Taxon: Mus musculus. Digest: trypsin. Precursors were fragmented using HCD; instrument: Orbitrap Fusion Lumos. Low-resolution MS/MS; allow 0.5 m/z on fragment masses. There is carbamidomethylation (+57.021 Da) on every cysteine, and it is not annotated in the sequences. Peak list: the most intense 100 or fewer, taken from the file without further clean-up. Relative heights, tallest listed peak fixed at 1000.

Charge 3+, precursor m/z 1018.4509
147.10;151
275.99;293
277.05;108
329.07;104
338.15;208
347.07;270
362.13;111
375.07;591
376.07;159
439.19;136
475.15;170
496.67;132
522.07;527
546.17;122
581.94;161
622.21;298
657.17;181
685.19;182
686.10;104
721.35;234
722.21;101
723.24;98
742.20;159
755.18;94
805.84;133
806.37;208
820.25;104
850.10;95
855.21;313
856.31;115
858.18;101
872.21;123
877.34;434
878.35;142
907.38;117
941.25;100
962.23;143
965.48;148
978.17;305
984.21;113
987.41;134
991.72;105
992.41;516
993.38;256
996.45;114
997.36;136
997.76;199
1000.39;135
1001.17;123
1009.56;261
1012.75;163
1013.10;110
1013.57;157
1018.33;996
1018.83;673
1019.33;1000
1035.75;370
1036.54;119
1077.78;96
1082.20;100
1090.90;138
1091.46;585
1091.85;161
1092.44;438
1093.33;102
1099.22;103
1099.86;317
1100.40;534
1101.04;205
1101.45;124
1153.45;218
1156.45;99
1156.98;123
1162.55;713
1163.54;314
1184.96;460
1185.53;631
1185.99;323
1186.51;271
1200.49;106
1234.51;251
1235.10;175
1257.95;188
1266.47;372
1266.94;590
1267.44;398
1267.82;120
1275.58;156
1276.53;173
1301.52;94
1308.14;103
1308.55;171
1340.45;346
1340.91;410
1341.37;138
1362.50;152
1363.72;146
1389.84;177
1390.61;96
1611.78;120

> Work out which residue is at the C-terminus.
It is arginine (R).

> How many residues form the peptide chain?
26 residues in total.

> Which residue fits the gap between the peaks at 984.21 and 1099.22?
With a residue mass of 115.03, aspartate (D) matches the gap of 115.01.

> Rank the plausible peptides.
1. CDVM[+15.9949]YGIEDTQDTM[+15.9949]SLAVDGVVFHYR: 99%

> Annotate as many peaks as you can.
275.99 b2, 338.15 y2, 347.07 a3, 375.07 b3, 376.07 b3 isotope, 439.19 y7²⁺, 475.15 y3, 496.67 y8²⁺, 522.07 b4, 546.17 y9²⁺, 581.94 y10²⁺, 622.21 y4, 657.17 a5, 685.19 b5, 686.10 b5 isotope, 721.35 y5, 722.21 y5 isotope, 742.20 b6, 755.18 y13²⁺, 806.37 y14²⁺, 820.25 y6, 855.21 b7, 856.31 b7 isotope, 877.34 y7, 878.35 y7 isotope, 978.17 y17²⁺, 984.21 b8, 992.41 y8, 993.38 y8 isotope, 1035.75 y18²⁺, 1091.46 y9, 1099.22 b9, 1100.40 y19²⁺, 1156.98 y20²⁺, 1162.55 y10, 1163.54 y10 isotope, 1185.53 y21²⁺, 1200.49 b10, 1266.94 y22²⁺, 1275.58 y11, 1340.45 y23²⁺, 1362.50 y12, 1389.84 y24²⁺